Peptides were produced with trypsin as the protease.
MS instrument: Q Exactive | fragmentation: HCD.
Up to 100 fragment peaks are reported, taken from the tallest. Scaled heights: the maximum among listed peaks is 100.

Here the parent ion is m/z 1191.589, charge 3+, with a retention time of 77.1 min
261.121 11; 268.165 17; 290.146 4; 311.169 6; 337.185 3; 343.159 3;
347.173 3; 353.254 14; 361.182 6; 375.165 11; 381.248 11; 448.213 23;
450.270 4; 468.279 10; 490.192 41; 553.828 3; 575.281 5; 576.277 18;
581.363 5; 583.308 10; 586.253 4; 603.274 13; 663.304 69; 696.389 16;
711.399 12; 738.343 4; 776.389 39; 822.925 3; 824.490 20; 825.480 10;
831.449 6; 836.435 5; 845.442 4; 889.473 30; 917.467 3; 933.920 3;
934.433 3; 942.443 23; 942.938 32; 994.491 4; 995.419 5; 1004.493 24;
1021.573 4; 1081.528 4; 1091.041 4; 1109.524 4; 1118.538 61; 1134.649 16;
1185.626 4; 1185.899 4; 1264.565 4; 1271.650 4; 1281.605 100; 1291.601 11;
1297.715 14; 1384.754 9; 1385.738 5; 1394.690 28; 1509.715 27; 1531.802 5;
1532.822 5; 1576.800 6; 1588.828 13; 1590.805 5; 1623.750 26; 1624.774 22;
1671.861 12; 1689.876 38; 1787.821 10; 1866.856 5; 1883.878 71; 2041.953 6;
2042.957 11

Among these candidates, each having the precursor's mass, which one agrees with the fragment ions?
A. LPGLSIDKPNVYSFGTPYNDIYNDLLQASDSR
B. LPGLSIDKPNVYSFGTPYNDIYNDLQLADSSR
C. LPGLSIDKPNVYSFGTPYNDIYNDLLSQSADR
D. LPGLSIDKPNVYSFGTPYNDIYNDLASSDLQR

C

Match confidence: very high
Fragment assignments:
  261.12 internal PY
  268.17 b3
  290.15 y2
  311.17 internal PNV
  343.16 internal NDI
  353.25 a4
  361.18 y3
  375.17 internal PYN
  381.25 b4
  448.21 y4
  450.27 b5-18
  468.28 b5
  490.19 internal PYND
  576.28 y5
  581.36 b6
  583.31 internal PGLSID
  603.27 internal PYNDI
  663.30 y6
  696.39 b7
  776.39 y7
  824.49 b8
  836.44 b16-18(2+)
  845.44 b16(2+)
  889.47 y8
  933.92 y16-17(2+)
  942.44 y16(2+)
  942.94 y16(2+) M+1
  1004.49 y9
  1081.53 b20-17(2+)
  1118.54 y10
  1134.65 b11
  1185.90 precursor-17(3+)
  1264.57 y11-17
  1281.61 y11
  1297.72 b12
  1384.75 b13
  1394.69 y12
  1509.72 y13
  1531.80 b14
  1588.83 b15
  1623.75 y14
  1671.86 b16-18
  1689.88 b16
  1866.86 y16-17
  1883.88 y16
  2041.95 y18
  2042.96 y18 M+1